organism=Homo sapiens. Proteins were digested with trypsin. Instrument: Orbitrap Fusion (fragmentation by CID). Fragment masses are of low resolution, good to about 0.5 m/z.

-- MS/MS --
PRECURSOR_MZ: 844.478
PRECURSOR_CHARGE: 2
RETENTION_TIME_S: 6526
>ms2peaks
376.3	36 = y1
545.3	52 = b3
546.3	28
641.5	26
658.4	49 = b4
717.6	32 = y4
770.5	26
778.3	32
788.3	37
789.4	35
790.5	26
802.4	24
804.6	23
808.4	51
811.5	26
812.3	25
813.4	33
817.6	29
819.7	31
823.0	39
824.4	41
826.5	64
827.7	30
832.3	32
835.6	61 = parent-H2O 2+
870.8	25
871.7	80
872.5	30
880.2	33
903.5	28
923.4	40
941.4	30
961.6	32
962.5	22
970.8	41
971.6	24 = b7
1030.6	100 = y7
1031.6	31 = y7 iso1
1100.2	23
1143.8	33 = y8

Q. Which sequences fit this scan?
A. [TMT6plex]-DAELPSEEVLK[TMT6plex]
Probability correct: 98%

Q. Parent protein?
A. Reticulon-3 (RTN3, O95197), residues 765 to 775.